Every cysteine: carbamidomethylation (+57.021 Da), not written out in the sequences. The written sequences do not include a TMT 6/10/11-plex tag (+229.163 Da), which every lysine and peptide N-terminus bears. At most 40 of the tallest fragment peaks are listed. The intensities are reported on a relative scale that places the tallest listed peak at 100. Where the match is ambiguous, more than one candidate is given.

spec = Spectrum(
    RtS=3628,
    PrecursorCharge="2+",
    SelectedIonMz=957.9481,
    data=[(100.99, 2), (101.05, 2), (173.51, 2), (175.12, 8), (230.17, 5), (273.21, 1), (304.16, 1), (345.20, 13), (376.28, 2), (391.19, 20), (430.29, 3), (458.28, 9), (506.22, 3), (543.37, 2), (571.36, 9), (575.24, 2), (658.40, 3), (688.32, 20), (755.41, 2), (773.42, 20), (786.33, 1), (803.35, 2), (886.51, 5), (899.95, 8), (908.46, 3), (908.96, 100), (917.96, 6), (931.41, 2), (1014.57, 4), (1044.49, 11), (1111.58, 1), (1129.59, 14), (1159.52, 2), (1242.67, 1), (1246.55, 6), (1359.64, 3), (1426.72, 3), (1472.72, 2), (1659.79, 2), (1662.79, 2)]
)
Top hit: DLLSDLQDIS[+79.9663]DSER [0.99]
PTMs: phosphorylation on S10; Formula: C73[13C]4H129N19[15N]O34P; Calculated monoisotopic mass: 1913.8822 Da; Share of listed intensity explained: 89%; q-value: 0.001; Precursor neutral mass: 1913.882 Da; Order not shown by the fragments: none
Peak assignments:
175.12,y1
230.17,cleaved tag
304.16,y2
345.20,b1
391.19,y3
430.29,a2
458.28,b2
506.22,y4
543.37,a3
571.36,b3
575.24,y5-H3PO4
658.40,b4
688.32,y6-H3PO4
755.41,b5-H2O
773.42,b5
803.35,y7-H3PO4
886.51,b6
908.96,precursor-H3PO4^2
931.41,y8-H3PO4
1014.57,b7
1044.49,y9-H3PO4
1111.58,b8-H2O
1129.59,b8
1159.52,y10-H3PO4
1242.67,b9
1246.55,y11-H3PO4
1359.64,y12-H3PO4
1426.72,b11-H3PO4
1472.72,y13-H3PO4

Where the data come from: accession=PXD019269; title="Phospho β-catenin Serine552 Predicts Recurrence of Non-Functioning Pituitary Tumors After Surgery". Sample origin: Homo sapiens. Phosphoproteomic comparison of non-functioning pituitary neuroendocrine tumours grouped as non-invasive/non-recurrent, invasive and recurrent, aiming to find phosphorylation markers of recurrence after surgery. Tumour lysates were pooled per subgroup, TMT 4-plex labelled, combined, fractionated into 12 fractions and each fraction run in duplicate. The sample: material: pituitary tumour tissue; clinical group: non-functioning pituitary tumour; extract: TiO2 phosphopeptide enrichment; tmt channels: non-invasive/non-recurrent (126), invasive (127, 129), recurrent (130); fraction: bRPLC fraction 10. Digestion protease: trypsin. The instrument was LTQ Orbitrap, and the fragmentation method was HCD.